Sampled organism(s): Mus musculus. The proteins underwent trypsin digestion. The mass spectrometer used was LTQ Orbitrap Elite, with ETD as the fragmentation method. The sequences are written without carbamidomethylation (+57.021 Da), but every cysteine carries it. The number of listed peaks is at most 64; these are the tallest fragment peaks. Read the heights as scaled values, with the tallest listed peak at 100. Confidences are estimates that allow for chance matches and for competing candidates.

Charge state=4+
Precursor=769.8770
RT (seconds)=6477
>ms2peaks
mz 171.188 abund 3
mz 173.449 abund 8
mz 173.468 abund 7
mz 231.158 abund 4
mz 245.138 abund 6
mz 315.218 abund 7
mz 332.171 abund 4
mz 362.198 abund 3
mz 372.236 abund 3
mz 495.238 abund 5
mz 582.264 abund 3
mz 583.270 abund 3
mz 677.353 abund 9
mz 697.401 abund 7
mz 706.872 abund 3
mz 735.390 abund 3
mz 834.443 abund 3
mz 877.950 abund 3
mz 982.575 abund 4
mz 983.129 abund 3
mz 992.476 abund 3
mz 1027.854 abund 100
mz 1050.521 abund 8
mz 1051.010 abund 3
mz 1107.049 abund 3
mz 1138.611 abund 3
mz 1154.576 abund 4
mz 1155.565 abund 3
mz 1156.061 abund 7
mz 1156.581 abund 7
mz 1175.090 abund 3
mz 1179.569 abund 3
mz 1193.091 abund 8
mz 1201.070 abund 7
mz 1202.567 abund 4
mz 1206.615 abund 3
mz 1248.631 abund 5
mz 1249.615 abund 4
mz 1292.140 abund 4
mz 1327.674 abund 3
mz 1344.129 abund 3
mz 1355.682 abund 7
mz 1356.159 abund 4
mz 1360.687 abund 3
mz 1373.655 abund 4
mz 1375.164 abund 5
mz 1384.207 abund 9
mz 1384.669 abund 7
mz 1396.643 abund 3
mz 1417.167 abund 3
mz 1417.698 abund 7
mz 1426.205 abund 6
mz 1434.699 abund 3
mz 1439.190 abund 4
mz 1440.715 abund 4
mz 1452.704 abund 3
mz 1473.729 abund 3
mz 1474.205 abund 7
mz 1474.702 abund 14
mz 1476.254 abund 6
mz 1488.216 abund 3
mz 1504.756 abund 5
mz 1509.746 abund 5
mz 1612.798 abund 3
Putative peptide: SVSETRHPLQSEEQEVGIDPLFSYSNK
Probability correct: 0.90
Runners-up: none
Modifications: none | Elemental formula: C133H206N36O48 | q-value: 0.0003
Assignments: z2+ = 245.138, z3+ = 332.171, z4+ = 495.238, z5+ = 582.264, z5+H+ = 583.270, c6+ = 677.353, c26+++ = 983.129, c21++ = 1175.090, z21++ = 1201.070, c22++ = 1248.631, c23++ = 1292.140, c24++ = 1373.655, c25++ = 1417.167, z13+ = 1452.704, c26++ = 1474.205, c26++ isotope = 1474.702